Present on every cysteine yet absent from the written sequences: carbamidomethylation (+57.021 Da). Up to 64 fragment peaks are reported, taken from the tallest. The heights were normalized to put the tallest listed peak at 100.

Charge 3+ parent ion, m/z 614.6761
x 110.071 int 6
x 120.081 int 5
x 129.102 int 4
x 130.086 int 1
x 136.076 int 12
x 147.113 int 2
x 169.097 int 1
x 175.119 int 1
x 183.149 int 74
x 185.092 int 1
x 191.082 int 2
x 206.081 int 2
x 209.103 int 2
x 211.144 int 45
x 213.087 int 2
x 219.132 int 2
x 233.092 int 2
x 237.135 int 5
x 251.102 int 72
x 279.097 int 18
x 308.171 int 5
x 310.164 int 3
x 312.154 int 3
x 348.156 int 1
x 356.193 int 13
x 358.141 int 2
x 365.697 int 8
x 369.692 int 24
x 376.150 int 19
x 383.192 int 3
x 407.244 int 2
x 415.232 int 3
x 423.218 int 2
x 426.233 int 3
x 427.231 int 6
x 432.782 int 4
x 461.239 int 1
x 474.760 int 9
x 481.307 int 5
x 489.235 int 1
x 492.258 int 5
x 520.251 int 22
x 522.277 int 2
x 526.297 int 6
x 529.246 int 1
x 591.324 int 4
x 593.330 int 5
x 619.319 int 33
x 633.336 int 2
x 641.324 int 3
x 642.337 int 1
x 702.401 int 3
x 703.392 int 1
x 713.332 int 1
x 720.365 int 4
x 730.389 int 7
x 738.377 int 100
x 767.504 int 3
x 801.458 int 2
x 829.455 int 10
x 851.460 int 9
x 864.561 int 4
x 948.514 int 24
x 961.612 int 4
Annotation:
147.113 → y1 +K
767.504 → y7
864.561 → y8 +P
432.782 → y8^2+
961.612 → y9 +P
481.307 → y9^2+
529.246 → b6
713.332 → b8 +PS
129.102 → y1-18
130.086 → y1-17
Ranked matches:
1. MASPAAPSPAPPPISPIIK 90%
Monoisotopic mass: 1841.0121 Da | Explained intensity: 5% | Cleavages seen: 6 of 18 | Protein match: Cdc42 effector protein 1 (Cdc42ep1, Q91W92) | Organism: Mus musculus | Order not fixed by the main ion series: M1-A6, P7-S8, P9-A10, P13-I18

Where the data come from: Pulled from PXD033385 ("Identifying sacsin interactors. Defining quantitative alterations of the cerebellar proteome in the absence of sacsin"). The study's record names Homo sapiens and Mus musculus. Sample conditions: strain: C57BL/6; material: cerebellum; genotype: Sacs knockout; extract: whole tissue lysate (8 M urea); method: Orbitrap Exploris 480. The protein sample was treated with trypsin for digestion. Fragmentation used: HCD.